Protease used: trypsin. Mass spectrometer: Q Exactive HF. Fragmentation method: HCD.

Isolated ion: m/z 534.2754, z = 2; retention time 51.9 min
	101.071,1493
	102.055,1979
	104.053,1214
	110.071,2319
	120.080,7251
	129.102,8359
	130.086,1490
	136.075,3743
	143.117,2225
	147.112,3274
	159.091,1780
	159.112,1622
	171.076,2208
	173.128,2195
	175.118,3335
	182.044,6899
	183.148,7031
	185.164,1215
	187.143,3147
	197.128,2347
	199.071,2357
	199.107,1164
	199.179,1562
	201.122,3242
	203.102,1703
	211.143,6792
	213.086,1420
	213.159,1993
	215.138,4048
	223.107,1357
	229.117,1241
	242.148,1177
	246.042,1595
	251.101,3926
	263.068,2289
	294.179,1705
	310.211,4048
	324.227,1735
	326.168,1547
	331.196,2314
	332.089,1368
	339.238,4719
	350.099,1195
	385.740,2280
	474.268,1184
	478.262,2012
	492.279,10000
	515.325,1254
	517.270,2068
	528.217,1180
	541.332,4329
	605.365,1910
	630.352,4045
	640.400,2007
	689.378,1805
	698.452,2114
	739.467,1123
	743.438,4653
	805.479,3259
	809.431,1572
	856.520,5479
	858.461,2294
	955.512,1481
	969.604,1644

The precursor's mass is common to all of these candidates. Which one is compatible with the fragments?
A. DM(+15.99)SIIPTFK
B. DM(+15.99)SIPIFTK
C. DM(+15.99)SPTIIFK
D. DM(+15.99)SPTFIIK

A, sequence DM(+15.99)SIIPTFK.

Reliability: 99%
Annotated peaks: y1 +K = 147.11 | y2 +F = 294.18 | y4 +PT = 492.28 | y5 +I = 605.37 | y7 +SI = 805.48 | b2 +DM(+15.99) = 263.07 | b3 +S = 350.10 | y1-H2O = 129.10 | y1-NH3 = 130.09 | y4-H2O = 474.27 | b2-CH4SO = 199.07 | b3-H2O = 332.09 | internal-IIP = 324.23 | immonium M = 104.05 | immonium F = 120.08